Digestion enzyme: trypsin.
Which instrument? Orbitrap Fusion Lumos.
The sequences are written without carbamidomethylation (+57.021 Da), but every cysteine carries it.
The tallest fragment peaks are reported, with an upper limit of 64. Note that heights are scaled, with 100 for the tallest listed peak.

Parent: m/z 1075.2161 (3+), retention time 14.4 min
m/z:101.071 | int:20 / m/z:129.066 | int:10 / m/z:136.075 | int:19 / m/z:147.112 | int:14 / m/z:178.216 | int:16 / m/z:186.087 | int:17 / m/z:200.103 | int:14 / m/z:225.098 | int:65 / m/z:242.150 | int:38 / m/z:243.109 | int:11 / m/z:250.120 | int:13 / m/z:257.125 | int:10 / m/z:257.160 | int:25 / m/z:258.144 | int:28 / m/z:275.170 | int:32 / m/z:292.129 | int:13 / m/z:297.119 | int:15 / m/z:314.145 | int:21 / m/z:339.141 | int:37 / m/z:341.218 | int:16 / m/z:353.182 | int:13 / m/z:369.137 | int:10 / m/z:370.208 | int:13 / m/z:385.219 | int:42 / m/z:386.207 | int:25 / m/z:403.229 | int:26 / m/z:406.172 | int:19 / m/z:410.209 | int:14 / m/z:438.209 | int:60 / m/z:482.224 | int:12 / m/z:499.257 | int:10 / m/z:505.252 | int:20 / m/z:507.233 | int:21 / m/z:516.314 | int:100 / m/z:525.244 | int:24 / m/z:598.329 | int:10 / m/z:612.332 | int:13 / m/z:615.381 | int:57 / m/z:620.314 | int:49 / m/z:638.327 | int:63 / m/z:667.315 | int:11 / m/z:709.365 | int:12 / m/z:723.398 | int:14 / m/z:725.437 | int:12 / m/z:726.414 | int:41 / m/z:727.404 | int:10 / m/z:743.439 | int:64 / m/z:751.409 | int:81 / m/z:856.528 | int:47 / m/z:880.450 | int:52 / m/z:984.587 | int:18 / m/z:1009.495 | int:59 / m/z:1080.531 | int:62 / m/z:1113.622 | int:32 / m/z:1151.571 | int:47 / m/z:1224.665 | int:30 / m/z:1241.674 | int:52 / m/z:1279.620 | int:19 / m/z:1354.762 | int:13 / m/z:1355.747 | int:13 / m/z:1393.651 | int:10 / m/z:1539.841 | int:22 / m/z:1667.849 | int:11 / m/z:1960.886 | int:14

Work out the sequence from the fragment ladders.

The precursor is at m/z 1075.2161, its charge is 3+, and its neutral mass is 3222.626 Da.

The y ladder begins at 19.018 (water plus a proton) and is read from the C-terminus:
y1 147.112: +128.094 = K
y2 275.170: +128.058 = Q
y3 403.229: +128.059 = Q
y4 516.314: +113.085 = L/I
y5 615.381: +99.067 = V
y6 743.439: +128.058 = Q
y7 856.528: +113.089 = L/I
y8 984.587: +128.059 = Q
y9 1113.622: +129.035 = E
y10 1241.674: +128.052 = Q
y11 1354.762: +113.088 = L/I
y13 1539.841: +185.079 = a gap consistent with A + N, or G + Q
Subtract the last y ion from the whole peptide (MH+): 1683.79 = a gap of unknown composition

For the b series, read from the N-terminus and start from a proton (1.007):
b2 225.098: +224.091 = a gap consistent with H + S
b3 339.141: +114.043 = N
b4 438.209: +99.068 = V
b5 525.244: +87.035 = S
b6 638.327: +113.083 = L/I
b7 751.409: +113.082 = L/I
b8 880.450: +129.041 = E
b9 1009.495: +129.045 = E
b10 1080.531: +71.036 = A
b11 1151.571: +71.040 = A
b12 1279.620: +128.049 = Q
b13 1393.651: +114.031 = N

The complement of y 1539.841 lies 291.15 from b 1393.651: a gap consistent with K + Y

From these steps alone: (224.091 Da)NVSLLEEAAQN(291.15 Da)(185.079 Da)LQEQLQVLQQK. Any L could be I.

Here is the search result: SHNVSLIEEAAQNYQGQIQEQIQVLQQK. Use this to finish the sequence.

224.091 = SH (calculated 224.091)
291.15 = YQ (calculated 291.122)
185.079 = GQ (calculated 185.080)
Whole peptide: calculated 3222.627 Da, measured 3222.626.

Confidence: near certain, 99%
Ions assigned: Q immonium = 101.071; Y immonium = 136.075; y1 = 147.112; int QG = 186.087; int AQ = 200.103; b2 = 225.098; int QI = 242.150; int QN = 243.109; int QQ = 257.125; y2-H2O = 257.160; y2-NH3 = 258.144; y2 = 275.170; int YQ = 292.129; int AQN = 314.145; b3 = 339.141; int IQV = 341.218; int QIQ = 370.208; y3-H2O = 385.219; y3-NH3 = 386.207; y3 = 403.229; int QNY = 406.172; b4 = 438.209; b9²⁺ = 505.252; b5-H2O = 507.233; y4 = 516.314; b5 = 525.244; y10-H2O²⁺ = 612.332; y5 = 615.381; b6-H2O = 620.314; b6 = 638.327; y6-NH3 = 726.414; y6 = 743.439; b7 = 751.409; y7 = 856.528; b8 = 880.450; y8 = 984.587; b9 = 1009.495; b10 = 1080.531; y9 = 1113.622; b11 = 1151.571; y10-NH3 = 1224.665; y10 = 1241.674; b12 = 1279.620; y11 = 1354.762; b13 = 1393.651; y13 = 1539.841